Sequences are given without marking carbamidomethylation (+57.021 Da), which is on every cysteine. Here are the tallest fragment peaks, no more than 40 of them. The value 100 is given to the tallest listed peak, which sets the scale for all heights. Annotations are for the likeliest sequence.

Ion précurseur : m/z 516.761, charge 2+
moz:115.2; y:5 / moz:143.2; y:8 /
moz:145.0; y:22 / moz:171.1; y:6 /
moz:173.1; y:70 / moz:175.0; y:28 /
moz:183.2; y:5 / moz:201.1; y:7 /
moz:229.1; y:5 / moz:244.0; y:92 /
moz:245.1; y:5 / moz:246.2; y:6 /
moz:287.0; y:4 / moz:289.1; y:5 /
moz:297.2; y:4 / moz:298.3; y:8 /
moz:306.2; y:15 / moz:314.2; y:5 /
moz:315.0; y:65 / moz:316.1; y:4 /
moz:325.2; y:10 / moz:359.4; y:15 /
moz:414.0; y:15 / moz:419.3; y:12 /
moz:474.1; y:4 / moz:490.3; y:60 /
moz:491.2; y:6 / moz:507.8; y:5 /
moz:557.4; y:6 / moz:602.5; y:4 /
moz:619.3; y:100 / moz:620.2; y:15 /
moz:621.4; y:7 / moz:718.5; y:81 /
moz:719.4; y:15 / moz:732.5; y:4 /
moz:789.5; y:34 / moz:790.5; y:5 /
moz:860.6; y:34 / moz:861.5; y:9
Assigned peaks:
m/z 175.0: y1 +R
m/z 306.2: y2 +M
m/z 419.3: y3 +L
m/z 490.3: y4 +A
m/z 619.3: y5 +E
m/z 718.5: y6 +V
m/z 789.5: y7 +A
m/z 860.6: y8 +A
m/z 173.1: b1 +[Carbamyl]-E
m/z 244.0: b2 +A
m/z 315.0: b3 +A
m/z 414.0: b4 +V
m/z 289.1: y2-NH3
m/z 602.5: y5-NH3
m/z 297.2: b3-H2O
m/z 145.0: a1
m/z 507.8: parent-H2O(2+)
m/z 491.2: y4 13C
m/z 620.2: y5 13C
m/z 719.4: y6 13C
m/z 790.5: y7 13C
m/z 861.5: y8 13C
ID: [Carbamyl]-EAAVEALMR, 0.90
Formula: C42H73N13O15S
Calculated mass: 1031.5070 Da
Intensity explained: 86%
Organism: Methylorubrum extorquens

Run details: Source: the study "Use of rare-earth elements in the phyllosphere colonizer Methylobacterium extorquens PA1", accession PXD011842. Sample organism: Methylorubrum extorquens PA1. Recorded for this sample: strain: PA1; material: bacterial cells. Digestion: trypsin. Fragmentation by HCD; spectra measured on Orbitrap Fusion. Fragment masses are of low resolution, good to about 0.5 m/z.